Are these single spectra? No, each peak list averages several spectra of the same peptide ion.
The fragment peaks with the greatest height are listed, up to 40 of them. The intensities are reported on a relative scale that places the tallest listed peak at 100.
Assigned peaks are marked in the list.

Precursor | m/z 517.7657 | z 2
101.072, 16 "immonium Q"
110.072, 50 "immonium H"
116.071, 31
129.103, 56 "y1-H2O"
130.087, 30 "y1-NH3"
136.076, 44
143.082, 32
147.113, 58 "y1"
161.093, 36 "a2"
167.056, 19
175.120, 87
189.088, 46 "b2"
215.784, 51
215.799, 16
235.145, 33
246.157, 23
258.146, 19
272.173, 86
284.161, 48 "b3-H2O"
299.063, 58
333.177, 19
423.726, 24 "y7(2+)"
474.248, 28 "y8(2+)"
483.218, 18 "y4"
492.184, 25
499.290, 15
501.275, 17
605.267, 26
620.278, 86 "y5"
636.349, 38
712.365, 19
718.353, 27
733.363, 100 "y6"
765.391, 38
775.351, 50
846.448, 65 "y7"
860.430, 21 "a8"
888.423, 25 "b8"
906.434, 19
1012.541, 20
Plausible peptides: {"STLIHQGEK, carrying a sodium ion in place of a proton (+21.982 Da) at an undetermined site": "99%"}
Source protein: DNA-binding transcriptional dual regulator CRP (crp, P0ACJ8) | Residues: 28-36 | Taxon: Escherichia coli

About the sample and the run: The material is from Escherichia coli. Fragmentation | HCD.